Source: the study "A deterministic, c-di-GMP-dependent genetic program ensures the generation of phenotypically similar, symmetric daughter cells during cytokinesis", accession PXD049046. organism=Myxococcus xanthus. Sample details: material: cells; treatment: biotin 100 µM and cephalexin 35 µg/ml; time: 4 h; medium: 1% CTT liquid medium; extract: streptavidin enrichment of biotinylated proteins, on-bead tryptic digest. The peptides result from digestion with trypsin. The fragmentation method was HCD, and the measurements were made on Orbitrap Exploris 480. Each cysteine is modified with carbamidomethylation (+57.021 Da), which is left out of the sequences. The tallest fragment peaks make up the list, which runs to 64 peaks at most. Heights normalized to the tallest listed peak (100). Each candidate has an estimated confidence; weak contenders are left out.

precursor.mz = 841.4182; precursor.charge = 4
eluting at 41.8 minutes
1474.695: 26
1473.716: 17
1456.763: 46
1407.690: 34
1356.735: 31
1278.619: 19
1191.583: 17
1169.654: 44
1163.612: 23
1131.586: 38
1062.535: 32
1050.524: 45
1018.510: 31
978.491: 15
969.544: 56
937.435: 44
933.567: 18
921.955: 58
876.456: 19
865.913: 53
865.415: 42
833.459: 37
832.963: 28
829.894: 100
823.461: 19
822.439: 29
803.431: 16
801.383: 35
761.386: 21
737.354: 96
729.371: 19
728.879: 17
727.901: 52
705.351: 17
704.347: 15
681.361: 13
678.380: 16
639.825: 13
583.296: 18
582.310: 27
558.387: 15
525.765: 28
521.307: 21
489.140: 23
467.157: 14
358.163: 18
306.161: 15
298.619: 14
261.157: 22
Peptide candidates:
1. APAPGAGASAADILDEILAGGAPANEWTDEDLKR, probability 0.90
PTMs: none | Calculated mass: 3361.6426 Da | Mass error: +0.3 ppm | Matched intensity: 46% | Backbone bonds with an ion: 13 of 33 | Protein: General secretory system II protein E, N-terminal domain protein (MXAN_1090, Q1DDC3) | Position in protein: 208-241 | Protein's organism: Myxococcus xanthus | Stretches of unproven order: A1-D12, G21-A22, P23-N25, T28-R34
Assignments: 358.16 -> internal LDE, 737.35 -> y12^2, 801.38 -> y14^2, 829.89 -> y15^2, 865.42 -> y16^2, 865.91 -> y16^2+i, 876.46 -> y7, 921.96 -> y17^2, 937.44 -> b12, 978.49 -> y18^2, 1050.52 -> b13, 1062.54 -> y8, 1163.61 -> b14, 1191.58 -> y9, 1278.62 -> b15, 1407.69 -> b16, 1473.72 -> y12
Likely co-fragmented peptide: LLTGESLFTTVFLNK (2+), giving 261.16 -> y2, 521.31 -> y4, 969.54 -> y8, 1169.65 -> y10, 1456.76 -> y13